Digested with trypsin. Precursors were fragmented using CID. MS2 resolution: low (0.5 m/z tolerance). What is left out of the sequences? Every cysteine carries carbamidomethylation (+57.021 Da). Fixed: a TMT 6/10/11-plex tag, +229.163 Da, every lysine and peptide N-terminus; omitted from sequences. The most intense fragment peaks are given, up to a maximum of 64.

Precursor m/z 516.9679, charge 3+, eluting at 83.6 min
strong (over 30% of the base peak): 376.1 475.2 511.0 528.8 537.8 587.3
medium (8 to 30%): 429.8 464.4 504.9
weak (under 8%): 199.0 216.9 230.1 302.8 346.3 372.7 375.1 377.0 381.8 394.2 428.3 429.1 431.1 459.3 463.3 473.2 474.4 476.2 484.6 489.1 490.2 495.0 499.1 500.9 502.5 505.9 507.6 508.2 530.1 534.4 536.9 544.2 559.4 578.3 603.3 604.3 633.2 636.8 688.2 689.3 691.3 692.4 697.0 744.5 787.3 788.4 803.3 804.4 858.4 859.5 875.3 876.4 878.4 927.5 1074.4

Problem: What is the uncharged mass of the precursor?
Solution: Take the m/z, subtract 1.00728, multiply what remains by 3, and you get 1547.882 Da.

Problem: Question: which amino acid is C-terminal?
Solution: Lysine, K.

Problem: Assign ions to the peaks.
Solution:
  376.1 y1 +K
  475.2 y2 +V
  604.3 y3 +E
  691.3 y4 +S
  346.3 y4 2+
  688.2 b4
  787.3 b5 +V
  394.2 b5 2+
  858.4 b6 +A
  429.8 b6 2+
  473.2 b7 2+ +S
  537.8 b8 2+ +E
  587.3 b9 2+ +V
  464.4 b7-H2O 2+
  528.8 b8-H2O 2+
  578.3 b9-H2O 2+
  511.0 precursor-H2O 3+
  377.0 y1 13C
  476.2 y2 13C
  689.3 b4 13C
  692.4 y4 13C
  788.4 b5 13C
  859.5 b6 13C

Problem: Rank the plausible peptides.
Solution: EVTEVASEVK
Estimated confidence: very high

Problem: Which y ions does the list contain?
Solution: y1, y2, y3 and y4.

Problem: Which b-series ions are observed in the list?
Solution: b4, b5, b6, b7, b8 and b9.